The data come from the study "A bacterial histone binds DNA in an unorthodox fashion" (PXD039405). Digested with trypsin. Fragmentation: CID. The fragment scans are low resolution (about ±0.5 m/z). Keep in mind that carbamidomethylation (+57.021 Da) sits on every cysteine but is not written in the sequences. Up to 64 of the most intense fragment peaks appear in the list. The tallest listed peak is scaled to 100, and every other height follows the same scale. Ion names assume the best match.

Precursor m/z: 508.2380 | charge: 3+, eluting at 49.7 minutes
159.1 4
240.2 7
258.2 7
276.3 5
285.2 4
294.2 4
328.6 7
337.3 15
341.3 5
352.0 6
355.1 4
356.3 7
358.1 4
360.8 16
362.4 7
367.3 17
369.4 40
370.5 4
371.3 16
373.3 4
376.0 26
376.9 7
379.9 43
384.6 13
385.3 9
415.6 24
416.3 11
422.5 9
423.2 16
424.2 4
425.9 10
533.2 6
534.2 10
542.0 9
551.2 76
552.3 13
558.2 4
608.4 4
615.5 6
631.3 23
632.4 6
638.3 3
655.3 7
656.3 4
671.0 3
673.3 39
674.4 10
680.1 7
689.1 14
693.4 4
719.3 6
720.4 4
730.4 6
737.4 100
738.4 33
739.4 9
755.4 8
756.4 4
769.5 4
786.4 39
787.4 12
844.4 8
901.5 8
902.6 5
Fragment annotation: {"159.1": "imm W", "240.2": "b2-H2O", "258.2": "b2", "294.2": "y2", "337.3": "b6++", "369.4": "y5++", "384.6": "b7-H2O++", "416.3": "a4", "423.2": "y3", "424.2": "y3 M+1", "425.9": "y6++", "533.2": "y4-H2O", "534.2": "y4-NH3", "542.0": "b9-H2O++", "551.2": "y4 or b9++", "558.2": "b5", "655.3": "b6-H2O", "673.3": "b6", "674.4": "b6 M+1", "689.1": "b11++", "719.3": "y5-H2O", "737.4": "y5", "738.4": "y5 M+1", "786.4": "b7", "787.4": "b7 M+1"}
Peptide: TREGNDLWQEM[Oxidation]K
P(correct): 0.99
Next best: none
PTMs: oxidation on M11
Elemental formula: C63H99N19O23S
Error: +2.6 ppm
Source protein: ATP synthase subunit beta (atpD, Q6MGM7)
Species: Bdellovibrio bacteriovorus
Observed mass: 1521.692 Da
Order not shown by the fragments: T1-R2, E3-N5, W8-Q9